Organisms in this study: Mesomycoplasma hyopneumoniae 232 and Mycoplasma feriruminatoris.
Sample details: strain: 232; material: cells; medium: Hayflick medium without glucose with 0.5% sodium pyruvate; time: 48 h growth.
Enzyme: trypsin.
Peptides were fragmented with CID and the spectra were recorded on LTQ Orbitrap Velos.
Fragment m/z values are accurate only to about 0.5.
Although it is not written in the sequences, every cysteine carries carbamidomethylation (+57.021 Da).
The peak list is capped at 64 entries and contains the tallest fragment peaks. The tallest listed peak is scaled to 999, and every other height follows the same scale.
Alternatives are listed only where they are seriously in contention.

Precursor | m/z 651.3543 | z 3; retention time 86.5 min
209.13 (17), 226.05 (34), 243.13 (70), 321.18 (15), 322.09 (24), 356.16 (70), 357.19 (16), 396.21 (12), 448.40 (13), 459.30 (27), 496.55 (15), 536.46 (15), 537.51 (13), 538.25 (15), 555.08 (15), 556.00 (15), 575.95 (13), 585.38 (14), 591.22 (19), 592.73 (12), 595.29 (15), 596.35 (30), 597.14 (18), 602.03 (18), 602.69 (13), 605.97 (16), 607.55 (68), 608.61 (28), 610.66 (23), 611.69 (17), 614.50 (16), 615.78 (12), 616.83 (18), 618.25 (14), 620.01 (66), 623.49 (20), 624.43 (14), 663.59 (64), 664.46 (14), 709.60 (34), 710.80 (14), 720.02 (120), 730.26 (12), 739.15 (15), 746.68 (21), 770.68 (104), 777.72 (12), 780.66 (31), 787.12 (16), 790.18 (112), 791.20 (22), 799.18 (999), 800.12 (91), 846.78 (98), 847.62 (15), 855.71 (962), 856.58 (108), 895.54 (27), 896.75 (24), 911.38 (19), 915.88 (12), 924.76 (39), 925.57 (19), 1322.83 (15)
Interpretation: NQIGTLSETLDAIHLAQK
Probability: 99%
Lower-ranked matches: nothing close
Mods: none
Chemical formula: C84H142N24O29
Calculated mass: 1951.0375 Da
Precursor error: +1.9 ppm
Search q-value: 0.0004
Organism: Mesomycoplasma hyopneumoniae
Cleavage: one end was not made by the enzyme
Peak identities:
209.13 17 none
226.05 34 b2-NH3
243.13 70 b2
321.18 15 none
322.09 24 none
356.16 70 b3
357.19 16 b3 isotope
396.21 12 none
448.40 13 none
459.30 27 y4
496.55 15 none
536.46 15 none
537.51 13 none
538.25 15 none
555.08 15 none
556.00 15 none
575.95 13 none
585.38 14 none
591.22 19 none
592.73 12 none
595.29 15 none
596.35 30 y5
597.14 18 none
602.03 18 none
602.69 13 none
605.97 16 none
607.55 68 none
608.61 28 none
610.66 23 none
611.69 17 none
614.50 16 none
615.78 12 none
616.83 18 none
618.25 14 none
620.01 66 y11++
623.49 20 none
624.43 14 none
663.59 64 y12++
664.46 14 none
709.60 34 y6
710.80 14 y6 isotope
720.02 120 y13++
730.26 12 none
739.15 15 none
746.68 21 none
770.68 104 y14++
777.72 12 none
780.66 31 y7
787.12 16 none
790.18 112 y15-H2O++
791.20 22 none
799.18 999 y15++
800.12 91 none
846.78 98 y16-H2O++
847.62 15 none
855.71 962 y16++
856.58 108 none
895.54 27 y8
896.75 24 none
911.38 19 none
915.88 12 none
924.76 39 none
925.57 19 none
1322.83 15 none